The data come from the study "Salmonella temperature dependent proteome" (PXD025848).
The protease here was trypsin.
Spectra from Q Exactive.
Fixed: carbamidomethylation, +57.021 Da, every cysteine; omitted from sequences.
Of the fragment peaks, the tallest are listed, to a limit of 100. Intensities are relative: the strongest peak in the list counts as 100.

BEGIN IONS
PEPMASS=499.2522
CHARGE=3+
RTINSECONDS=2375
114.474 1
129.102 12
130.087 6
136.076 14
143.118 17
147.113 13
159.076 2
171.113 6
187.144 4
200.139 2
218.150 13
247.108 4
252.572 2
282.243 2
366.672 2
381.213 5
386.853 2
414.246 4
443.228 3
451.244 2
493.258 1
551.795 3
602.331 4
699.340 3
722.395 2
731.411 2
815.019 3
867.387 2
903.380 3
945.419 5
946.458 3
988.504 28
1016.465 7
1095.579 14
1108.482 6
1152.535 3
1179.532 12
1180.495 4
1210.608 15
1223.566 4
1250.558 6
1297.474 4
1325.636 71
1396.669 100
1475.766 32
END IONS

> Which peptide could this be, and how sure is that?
{"VADDTQRSELYAK": "99%"}

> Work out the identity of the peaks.
ion	m/z
y1 +K	147.113
y2 +A	218.150
y3 +Y	381.213
y9	1095.579
y10 +D	1210.608
y11 +D	1325.636
y12 +A	1396.669
b2 +VA	171.113
y1-H2O	129.102
y1-NH3	130.087
y2-H2O	200.139
a2	143.118
immonium Y	136.076

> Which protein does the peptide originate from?
Periplasmic oligopeptide-binding protein OppA (oppA, P06202, Salmonella typhimurium), residues 482 to 494 (shared; other genes: 14).

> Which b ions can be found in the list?
b2.

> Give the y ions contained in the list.
y1, y2, y3, y9, y10, y11 and y12.

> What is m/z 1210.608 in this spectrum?
Peak at m/z 1210.608, assigned y10: the last 10 residues (DTQRSELYAK), charge 1+.